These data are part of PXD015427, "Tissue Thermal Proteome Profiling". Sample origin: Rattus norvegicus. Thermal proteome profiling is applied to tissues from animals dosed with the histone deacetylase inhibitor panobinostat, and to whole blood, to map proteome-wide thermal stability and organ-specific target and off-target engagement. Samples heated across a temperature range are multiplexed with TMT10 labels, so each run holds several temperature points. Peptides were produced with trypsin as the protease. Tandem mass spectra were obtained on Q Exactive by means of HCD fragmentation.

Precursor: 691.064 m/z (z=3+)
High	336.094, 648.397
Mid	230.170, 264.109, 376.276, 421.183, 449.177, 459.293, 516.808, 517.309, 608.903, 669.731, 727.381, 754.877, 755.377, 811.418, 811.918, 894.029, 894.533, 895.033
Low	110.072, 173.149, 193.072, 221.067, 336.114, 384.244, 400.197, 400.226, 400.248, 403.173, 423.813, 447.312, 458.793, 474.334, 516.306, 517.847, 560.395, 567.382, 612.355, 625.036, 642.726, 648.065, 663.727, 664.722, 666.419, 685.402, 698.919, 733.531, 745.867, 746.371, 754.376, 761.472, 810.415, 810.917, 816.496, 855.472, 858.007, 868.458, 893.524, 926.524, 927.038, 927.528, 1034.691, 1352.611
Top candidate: (+229.16)-M(+15.99)ALDDM(+15.99)VSTLK(+229.16)K(+229.16) - 90%
Bonds covered: 6 of 11
Protein: T-complex protein 1 subunit gamma (Cct3, Q6P502)
Organism: Rattus norvegicus
Neutral mass: 2070.170 Da
Residues whose order the peaks leave open: M1-M6
Annotated peaks: [(230.170, "intact tag"), (376.276, "y1"), (384.244, "b2-CH4SO"), (423.813, "y3 2+"), (474.334, "y4 2+"), (517.847, "y5 2+"), (567.382, "y6 2+"), (612.355, "b4-CH4SO"), (669.731, "precursor-CH4SO 3+"), (727.381, "b5-CH4SO"), (733.531, "y2"), (1034.691, "y5")]